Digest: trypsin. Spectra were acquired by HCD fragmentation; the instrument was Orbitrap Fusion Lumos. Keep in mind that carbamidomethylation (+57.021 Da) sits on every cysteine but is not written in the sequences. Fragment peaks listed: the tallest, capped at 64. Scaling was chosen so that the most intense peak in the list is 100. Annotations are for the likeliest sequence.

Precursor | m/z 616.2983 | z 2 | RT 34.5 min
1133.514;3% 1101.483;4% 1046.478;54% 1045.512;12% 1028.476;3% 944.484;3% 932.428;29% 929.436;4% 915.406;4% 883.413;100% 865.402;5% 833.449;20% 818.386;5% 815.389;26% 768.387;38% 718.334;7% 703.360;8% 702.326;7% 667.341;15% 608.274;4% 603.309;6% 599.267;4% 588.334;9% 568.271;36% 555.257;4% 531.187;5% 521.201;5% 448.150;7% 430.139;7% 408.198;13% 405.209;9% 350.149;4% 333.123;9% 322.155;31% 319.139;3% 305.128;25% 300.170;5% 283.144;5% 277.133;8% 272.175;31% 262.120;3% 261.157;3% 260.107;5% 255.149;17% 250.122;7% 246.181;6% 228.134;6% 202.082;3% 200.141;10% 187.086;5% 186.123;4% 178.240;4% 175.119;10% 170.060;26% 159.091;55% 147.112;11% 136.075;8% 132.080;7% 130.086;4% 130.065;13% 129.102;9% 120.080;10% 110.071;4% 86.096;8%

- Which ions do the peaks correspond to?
  147.112 (y1 +K), 246.181 (y2 +V), 588.334 (y5 +NEV), 703.360 (y6 +D), 818.386 (y7 +D), 932.428 (y8 +N), 1045.512 (y9 +L), 300.170 (b2 +WL), 129.102 (y1-H2O), 130.086 (y1-NH3), 915.406 (y8-NH3), 272.175 (a2), 86.096 (imm(L/I)), 159.091 (imm(W))

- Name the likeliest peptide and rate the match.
  - WLNDDNEVVK, probability 0.99
Probable co-eluting peptide: WYDTVYTER (2+), giving 175.119 (y1), 350.149 (b2), 405.209 (y3), 568.271 (y4), 667.341 (y5), 768.387 (y6), 883.413 (y7), 1046.478 (y8)